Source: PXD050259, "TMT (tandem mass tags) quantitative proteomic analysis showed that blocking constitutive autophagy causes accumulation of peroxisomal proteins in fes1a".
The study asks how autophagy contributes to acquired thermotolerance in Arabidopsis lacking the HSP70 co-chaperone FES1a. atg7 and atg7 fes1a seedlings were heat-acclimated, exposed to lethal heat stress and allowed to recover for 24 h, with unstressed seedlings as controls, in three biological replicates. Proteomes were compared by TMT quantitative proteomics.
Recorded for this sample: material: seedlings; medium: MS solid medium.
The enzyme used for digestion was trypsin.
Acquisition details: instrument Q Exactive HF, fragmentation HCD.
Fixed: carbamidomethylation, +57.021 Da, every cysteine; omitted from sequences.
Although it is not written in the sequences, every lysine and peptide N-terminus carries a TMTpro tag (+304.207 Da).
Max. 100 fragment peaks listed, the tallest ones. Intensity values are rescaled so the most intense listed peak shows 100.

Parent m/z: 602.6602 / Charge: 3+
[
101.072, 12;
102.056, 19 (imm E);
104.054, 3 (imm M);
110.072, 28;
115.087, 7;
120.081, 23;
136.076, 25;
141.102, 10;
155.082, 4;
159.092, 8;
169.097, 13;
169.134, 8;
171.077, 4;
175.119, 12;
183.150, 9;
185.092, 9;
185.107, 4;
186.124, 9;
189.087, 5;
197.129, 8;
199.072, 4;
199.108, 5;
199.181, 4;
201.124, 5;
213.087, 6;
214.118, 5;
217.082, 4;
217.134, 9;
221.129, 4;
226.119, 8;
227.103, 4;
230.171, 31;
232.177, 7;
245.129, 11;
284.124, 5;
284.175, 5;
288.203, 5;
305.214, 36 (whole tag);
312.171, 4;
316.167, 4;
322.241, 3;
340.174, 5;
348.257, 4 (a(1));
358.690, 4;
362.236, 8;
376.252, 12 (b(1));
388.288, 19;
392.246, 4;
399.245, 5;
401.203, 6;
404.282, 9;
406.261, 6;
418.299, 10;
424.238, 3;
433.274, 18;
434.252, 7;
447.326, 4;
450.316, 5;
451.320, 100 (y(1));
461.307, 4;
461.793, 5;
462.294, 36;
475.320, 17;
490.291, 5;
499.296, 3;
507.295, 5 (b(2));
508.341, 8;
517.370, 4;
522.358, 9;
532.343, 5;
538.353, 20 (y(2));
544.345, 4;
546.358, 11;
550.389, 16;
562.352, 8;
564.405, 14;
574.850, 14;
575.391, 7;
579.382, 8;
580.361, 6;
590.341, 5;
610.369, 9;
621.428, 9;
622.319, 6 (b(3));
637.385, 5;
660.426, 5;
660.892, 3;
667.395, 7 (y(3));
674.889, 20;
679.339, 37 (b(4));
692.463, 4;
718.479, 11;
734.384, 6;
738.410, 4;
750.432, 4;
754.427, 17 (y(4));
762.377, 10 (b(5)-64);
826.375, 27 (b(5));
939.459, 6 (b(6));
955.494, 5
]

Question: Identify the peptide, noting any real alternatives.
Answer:
#1 AMN(deam)GM(ox)LLSESK (confidence 99%)

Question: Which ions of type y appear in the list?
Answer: y1, y2, y3 and y4.